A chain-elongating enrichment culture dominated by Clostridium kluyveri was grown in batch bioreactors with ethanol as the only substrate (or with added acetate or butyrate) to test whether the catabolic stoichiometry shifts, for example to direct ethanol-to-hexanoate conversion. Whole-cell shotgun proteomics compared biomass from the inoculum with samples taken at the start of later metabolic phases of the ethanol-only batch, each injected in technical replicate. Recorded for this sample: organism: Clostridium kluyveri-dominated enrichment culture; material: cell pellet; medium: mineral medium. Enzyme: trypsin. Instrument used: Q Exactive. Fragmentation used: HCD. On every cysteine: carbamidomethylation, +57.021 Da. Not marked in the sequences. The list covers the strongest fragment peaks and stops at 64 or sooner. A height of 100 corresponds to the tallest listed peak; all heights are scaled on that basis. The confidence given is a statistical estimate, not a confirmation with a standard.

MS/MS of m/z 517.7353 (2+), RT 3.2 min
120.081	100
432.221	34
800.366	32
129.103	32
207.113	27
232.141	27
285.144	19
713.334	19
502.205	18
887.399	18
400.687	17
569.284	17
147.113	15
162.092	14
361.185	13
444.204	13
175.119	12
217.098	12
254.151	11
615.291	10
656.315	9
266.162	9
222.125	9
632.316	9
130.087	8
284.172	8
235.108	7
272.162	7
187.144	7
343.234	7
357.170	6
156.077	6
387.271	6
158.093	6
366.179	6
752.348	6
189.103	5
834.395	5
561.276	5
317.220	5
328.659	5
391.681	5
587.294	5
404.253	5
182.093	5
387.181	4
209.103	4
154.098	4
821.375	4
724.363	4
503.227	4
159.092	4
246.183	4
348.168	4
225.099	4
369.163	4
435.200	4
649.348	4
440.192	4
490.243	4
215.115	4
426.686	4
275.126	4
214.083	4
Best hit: FSSGSHAEGR (high, 99%)
Mods: none
Theoretical neutral mass: 1033.4577 Da
Intensity explained: 60%
Cleavages seen: 9 of 9
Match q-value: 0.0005
Order not shown by the fragments: none
Peak labels: imm. F at 120.081, y1-NH3 at 158.093, y1 at 175.119, a2 at 207.113, int HA at 209.103, y2-NH3 at 215.115, b2-H2O at 217.098, int SH at 225.099, y2 at 232.141, b2 at 235.108, y5(2+) at 285.144, y6(2+) at 328.659, y7-H2O(2+) at 348.168, y7(2+) at 357.170, y3 at 361.185, y8-H2O(2+) at 391.681, y8(2+) at 400.687, y4 at 432.221, y9-H2O(2+) at 435.200, y9(2+) at 444.204, y5 at 569.284, y6 at 656.315, y7 at 713.334, y8 at 800.366, y9 at 887.399